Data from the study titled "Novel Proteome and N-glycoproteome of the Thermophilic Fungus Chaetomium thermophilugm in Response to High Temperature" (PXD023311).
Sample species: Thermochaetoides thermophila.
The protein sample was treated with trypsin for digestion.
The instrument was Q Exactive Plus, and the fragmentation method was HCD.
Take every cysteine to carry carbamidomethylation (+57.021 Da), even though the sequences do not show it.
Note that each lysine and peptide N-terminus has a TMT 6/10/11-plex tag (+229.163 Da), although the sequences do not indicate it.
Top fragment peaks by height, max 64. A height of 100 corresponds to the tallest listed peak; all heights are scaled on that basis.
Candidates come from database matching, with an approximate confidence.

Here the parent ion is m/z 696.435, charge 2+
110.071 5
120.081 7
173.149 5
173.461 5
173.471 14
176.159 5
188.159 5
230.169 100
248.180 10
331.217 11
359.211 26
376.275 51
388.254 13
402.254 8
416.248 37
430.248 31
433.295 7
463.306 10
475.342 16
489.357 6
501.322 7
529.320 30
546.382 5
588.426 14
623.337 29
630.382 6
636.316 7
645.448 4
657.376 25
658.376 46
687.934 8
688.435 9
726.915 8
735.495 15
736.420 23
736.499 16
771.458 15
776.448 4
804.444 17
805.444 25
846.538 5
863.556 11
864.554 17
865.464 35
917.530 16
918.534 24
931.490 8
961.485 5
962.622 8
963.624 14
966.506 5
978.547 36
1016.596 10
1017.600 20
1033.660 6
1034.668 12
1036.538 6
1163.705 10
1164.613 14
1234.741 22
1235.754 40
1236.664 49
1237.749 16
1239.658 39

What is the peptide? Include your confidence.
EAVQFLVK
ID confidence: firm, 99%
Other contenders: none in contention

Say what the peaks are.
120.08	Imm-F
230.17	intact tag
331.22	a1
359.21	b1
376.28	y1
402.25	a2
430.25	b2
475.34	y2
501.32	a3
529.32	b3
588.43	y3
657.38	b4
735.50	y4
776.45	a5
804.44	b5
863.56	y5
917.53	b6
962.62	y6
1016.60	b7
1033.66	y7

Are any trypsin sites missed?
The peptide contains none.

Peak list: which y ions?
y1, y2, y3, y4, y5, y6 and y7.

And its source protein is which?
dihydrolipoyllysine-residue succinyltransferase (CTHT_0048180, G0SAX9, Chaetomium thermophilum), residues 400 to 407.